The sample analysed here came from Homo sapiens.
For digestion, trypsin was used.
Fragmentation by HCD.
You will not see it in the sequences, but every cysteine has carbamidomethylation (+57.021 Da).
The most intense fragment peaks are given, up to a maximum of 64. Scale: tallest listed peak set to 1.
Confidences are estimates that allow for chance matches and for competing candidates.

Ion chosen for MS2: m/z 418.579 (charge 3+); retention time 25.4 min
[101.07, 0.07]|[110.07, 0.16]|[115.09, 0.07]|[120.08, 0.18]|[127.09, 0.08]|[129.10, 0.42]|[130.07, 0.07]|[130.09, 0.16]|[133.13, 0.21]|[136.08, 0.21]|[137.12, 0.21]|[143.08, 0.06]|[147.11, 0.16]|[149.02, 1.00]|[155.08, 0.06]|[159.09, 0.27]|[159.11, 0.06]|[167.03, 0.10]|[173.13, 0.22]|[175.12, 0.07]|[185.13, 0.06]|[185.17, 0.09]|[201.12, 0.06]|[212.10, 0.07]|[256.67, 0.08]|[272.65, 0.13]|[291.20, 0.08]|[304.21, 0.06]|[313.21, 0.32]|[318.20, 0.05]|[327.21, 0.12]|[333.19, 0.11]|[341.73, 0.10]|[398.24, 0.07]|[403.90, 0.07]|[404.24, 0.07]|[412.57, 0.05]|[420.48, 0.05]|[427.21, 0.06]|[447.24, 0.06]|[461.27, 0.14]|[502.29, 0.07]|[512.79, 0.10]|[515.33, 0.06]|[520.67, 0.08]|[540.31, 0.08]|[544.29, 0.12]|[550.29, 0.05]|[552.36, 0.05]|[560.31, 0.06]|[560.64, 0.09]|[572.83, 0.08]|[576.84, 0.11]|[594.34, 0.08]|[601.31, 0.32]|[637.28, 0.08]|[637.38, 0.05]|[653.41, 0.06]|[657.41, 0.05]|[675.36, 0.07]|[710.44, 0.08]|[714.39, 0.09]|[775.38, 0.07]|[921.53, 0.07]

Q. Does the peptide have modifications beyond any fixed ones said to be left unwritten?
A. Nope.

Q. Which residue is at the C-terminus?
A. Lysine, written K.

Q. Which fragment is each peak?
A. 147.11 is y1 | 333.19 is y2 | 447.24 is y3 | 544.29 is y4 | 272.65 is y4²⁺ | 601.31 is y5 | 714.39 is y6 | 512.79 is y9²⁺ | 576.84 is y10²⁺ | 653.41 is b6 | 327.21 is b6²⁺ | 710.44 is b7 | 921.53 is b9 | 461.27 is b9²⁺ | 129.10 is y1-H2O | 130.09 is y1-NH3 | 318.20 is b6-H2O²⁺ | 412.57 is p-H2O³⁺ | 159.09 is W immonium

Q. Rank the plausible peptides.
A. TKRGPLGPNWK
How sure: almost certain